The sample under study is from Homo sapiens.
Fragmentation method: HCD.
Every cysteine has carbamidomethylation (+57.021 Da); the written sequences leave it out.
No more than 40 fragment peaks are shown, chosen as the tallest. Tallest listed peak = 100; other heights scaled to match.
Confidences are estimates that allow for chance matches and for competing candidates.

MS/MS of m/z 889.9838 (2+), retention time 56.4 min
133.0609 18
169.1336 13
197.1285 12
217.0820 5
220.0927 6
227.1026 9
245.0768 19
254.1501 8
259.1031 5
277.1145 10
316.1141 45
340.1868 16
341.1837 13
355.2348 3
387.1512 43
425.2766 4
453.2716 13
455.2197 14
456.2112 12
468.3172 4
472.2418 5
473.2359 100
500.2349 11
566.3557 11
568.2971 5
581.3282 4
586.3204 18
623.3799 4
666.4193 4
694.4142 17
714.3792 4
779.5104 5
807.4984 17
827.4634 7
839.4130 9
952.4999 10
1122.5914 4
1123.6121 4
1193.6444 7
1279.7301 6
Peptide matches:
* DEAALPELLLGALPVGSN [99%]
Modifications: none
Molecular formula: C79H131N19O27
Calculated monoisotopic mass: 1777.9462 Da
Peak annotations: 133.0609 is y1 | 220.0927 is y2 | 277.1145 is y3 | 473.2359 is y5 | 586.3204 is y6 | 714.3792 is y8 | 827.4634 is y9 | 1279.7301 is y13 | 245.0768 is b2 | 316.1141 is b3 | 387.1512 is b4 | 500.2349 is b5 | 839.4130 is b8 | 952.4999 is b9 | 1193.6444 is b12 | 259.1031 is y3-H2O | 456.2112 is y5-NH3 | 217.0820 is a2 | 472.2418 is a5 | 169.1336 is internal PV-CO | 197.1285 is internal PV | 227.1026 is internal PE | 254.1501 is internal PVG | 340.1868 is internal LPE | 341.1837 is internal PVGS | 355.2348 is internal LLGA | 453.2716 is internal LPEL | 566.3557 is internal PELLL | 623.3799 is internal PELLLG